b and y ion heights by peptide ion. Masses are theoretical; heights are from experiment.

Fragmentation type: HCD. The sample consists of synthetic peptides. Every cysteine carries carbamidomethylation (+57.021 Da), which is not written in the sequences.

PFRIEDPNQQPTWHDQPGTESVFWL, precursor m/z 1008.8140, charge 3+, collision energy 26
132.102|2% (y1)
318.181|80% (y2)
401.230|3% (b3)
465.250|17% (y3)
549.272|10% (b9++)
613.302|26% (b10++)
643.356|7% (b5)
758.383|78% (b6)
873.921|2% (b14++)
931.434|9% (b15++)
969.479|7% (b8)
995.464|62% (b16++)
1035.515|11% (y9)
1043.990|3% (b17++)
1072.501|7% (b18++)
1097.537|8% (b9)
1123.025|6% (b19++)
1134.029|3% (y19++)
1187.546|17% (b20++)
1225.596|21% (b10)
1231.062|27% (b21++)
1280.596|62% (b22++)
1354.130|100% (b23++)
1415.659|3% (y12)
1609.776|5% (b13)
1861.862|4% (b15)

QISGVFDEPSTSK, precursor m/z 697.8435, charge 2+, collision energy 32
147.113|7% (y1)
234.145|13% (y2)
242.150|18% (b2)
329.182|5% (b3)
335.193|11% (y3)
386.203|1% (b4)
422.225|7% (y4)
455.711|2% (y8++)
485.272|1% (b5)
519.277|100% (y5)
648.320|30% (y6)
763.347|37% (y7)
910.415|91% (y8)
1009.484|9% (y9)
1066.505|22% (y10)
1153.537|87% (y11)
1266.621|2% (y12)

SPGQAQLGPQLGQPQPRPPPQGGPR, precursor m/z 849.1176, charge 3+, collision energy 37
175.119|4% (y1)
185.092|11% (b2)
242.114|8% (b3)
272.172|2% (y2)
329.193|2% (y3)
370.172|13% (b4)
386.215|2% (y4)
403.219|2% (y8++)
441.209|8% (b5)
529.796|3% (y10++)
569.268|7% (b6)
611.326|2% (y6)
642.352|14% (y12++)
682.352|3% (b7)
706.381|3% (y13++)
708.379|3% (y7)
734.892|18% (y14++)
739.373|1% (b8)
791.434|9% (y15++)
805.432|25% (y8)
855.463|3% (y16++)
903.990|42% (y17++)
919.487|1% (b18++)
932.500|100% (y18++)
989.042|46% (y19++)
1053.072|22% (y20++)
1058.585|2% (y10)
1080.569|2% (b21++)
1088.590|30% (y21++)
1152.620|3% (y22++)
1181.130|10% (y23++)
1283.697|1% (y12)

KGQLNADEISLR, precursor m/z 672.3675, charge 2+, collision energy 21
175.119|17% (y1)
314.182|13% (b3)
375.235|13% (y3)
427.266|34% (b4)
488.319|50% (y4)
541.309|13% (b5)
617.362|100% (y5)
727.373|82% (b7)
732.389|14% (y6)
803.426|21% (y7)
856.416|52% (b8)
917.469|44% (y8)
1030.553|19% (y9)
1215.633|98% (y11)

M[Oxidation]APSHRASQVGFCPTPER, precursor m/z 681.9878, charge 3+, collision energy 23
175.119|3% (y1)
219.080|21% (b2)
300.161|3% (y5++)
380.176|4% (y6++)
384.185|3% (b7++)
401.214|5% (y3)
403.165|3% (b4)
427.701|3% (b8++)
491.730|12% (b9++)
541.264|23% (b10++)
569.775|14% (b11++)
599.315|34% (y5)
643.309|16% (b12++)
723.324|29% (b13++)
752.870|4% (y13++)
759.345|15% (y6)
821.399|7% (y14++)
822.375|6% (b15++)
864.915|3% (y15++)
906.414|9% (y7)
913.442|100% (y16++)
948.960|4% (y17++)
963.435|23% (y8)
982.452|4% (b9)
1062.504|4% (y9)
1081.521|4% (b10)
1285.611|3% (b12)

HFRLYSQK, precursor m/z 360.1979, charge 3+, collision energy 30
147.113|43% (y1)
221.121|41% (b3++)
275.171|2% (y2)
277.664|17% (b4++)
285.135|28% (b2)
359.195|86% (b5++)
362.203|15% (y3)
397.730|4% (y6++)
402.711|100% (b6++)
441.236|18% (b3)
466.741|38% (b7++)
471.264|38% (y7++)
525.267|7% (y4)
554.320|18% (b4)
638.351|4% (y5)
717.383|26% (b5)
804.415|15% (b6)

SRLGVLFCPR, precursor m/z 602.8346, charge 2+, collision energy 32
175.119|72% (y1)
244.140|38% (b2)
272.172|21% (y2)
357.224|16% (b3)
432.202|13% (y3)
579.271|34% (y4)
626.398|12% (b6)
692.355|47% (y5)
773.467|30% (b7)
791.423|14% (y6)
848.445|91% (y7)
933.497|34% (b8)
961.529|100% (y8)
1030.550|11% (b9)

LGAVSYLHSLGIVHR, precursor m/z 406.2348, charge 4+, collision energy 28
156.593|5% (y2++)
171.113|37% (b2)
175.119|25% (y1)
206.127|4% (y3++)
242.150|9% (b3)
312.178|25% (y2)
411.246|31% (y3)
459.767|69% (y8++)
460.930|4% (y12+++)
516.309|24% (y9++)
524.330|5% (y4)
581.352|41% (y5)
597.841|22% (y10++)
641.357|100% (y11++)
690.891|27% (y12++)
694.436|19% (y6)
781.468|66% (y7)

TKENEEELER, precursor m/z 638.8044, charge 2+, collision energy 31
175.119|28% (y1)
230.150|31% (b2)
359.193|10% (b3)
588.281|26% (y9++)
675.331|25% (y5)
804.373|8% (y6)
918.416|54% (y7)
1047.459|100% (y8)

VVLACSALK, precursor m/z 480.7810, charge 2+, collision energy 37
147.113|19% (y1)
199.144|72% (b2)
260.197|25% (y2)
312.228|4% (b3)
331.234|20% (y3)
381.713|1% (y7++)
418.266|31% (y4)
578.297|46% (y5)
649.334|71% (y6)
762.418|100% (y7)
861.486|13% (y8)